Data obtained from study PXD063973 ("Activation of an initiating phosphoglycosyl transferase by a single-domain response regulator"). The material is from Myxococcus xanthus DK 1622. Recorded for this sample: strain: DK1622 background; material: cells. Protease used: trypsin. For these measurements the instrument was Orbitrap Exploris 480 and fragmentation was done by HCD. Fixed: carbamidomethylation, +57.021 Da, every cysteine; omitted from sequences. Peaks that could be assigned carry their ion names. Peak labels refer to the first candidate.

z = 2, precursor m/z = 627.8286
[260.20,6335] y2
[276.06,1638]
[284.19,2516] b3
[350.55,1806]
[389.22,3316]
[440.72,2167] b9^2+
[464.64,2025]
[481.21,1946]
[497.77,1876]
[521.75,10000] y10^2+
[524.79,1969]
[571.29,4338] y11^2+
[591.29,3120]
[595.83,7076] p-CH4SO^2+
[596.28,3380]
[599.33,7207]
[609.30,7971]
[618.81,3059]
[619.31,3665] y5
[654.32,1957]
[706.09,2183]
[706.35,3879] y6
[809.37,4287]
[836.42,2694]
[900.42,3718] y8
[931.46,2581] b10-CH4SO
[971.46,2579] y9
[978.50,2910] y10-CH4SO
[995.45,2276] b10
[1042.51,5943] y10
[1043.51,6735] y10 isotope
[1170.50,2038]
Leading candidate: LVAAGHSPM[Oxidation]DLK, near certain
Elemental formula: C54H91N15O17S
Monoisotopic mass: 1253.6438 Da
Precursor error: -0.9 ppm
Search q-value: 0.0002
Observed mass: 1253.643 Da